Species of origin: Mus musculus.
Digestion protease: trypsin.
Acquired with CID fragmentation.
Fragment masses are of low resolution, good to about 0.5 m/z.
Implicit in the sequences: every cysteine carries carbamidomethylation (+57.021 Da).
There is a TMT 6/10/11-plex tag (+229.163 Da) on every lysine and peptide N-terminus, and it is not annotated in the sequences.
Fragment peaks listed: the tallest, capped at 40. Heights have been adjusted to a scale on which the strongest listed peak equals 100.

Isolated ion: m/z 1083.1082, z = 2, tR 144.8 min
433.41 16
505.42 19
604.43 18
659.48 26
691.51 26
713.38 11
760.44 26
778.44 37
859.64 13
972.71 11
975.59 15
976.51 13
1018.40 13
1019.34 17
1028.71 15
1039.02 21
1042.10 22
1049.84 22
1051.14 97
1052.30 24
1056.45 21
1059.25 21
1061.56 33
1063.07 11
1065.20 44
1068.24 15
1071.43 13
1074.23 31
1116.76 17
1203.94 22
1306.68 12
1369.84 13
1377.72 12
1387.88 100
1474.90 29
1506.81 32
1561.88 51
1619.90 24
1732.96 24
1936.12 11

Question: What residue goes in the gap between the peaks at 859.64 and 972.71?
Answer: That is a gap of 113.07, so it matches leucine or isoleucine (L/I) (residue mass 113.08).

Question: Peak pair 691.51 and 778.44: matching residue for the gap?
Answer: The two peaks differ by 86.93; this matches serine (S), residue mass 87.03.

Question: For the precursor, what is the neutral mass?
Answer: The value is 2164.202 Da, the product of (m/z − 1.00728) and 2.

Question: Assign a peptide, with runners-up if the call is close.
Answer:
1) TSSVSSPSSGSLAELLGK (prob. 0.99)

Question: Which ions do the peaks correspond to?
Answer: 1387.88 -> y12; 1561.88 -> y14; 778.44 -> b6; 1506.81 -> b14; 1074.23 -> prec-H2O(2+); 1474.90 -> y13; 659.48 -> y4; 691.51 -> b5; 760.44 -> b6-H2O; 1732.96 -> b16; 1619.90 -> b15; 1203.94 -> y10; 505.42 -> b3; 604.43 -> b4; 1116.76 -> y9; 433.41 -> y2; 1369.84 -> y12-H2O; 859.64 -> y6; 1306.68 -> b12; 1377.72 -> b13; 972.71 -> y7

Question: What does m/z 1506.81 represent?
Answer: The annotation at m/z 1506.81 is b14, which stands for the first 14 residues (TSSVSSPSSGSLAE), charge 1+.

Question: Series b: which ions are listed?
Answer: b3, b4, b5, b6, b12, b13, b14, b15 and b16.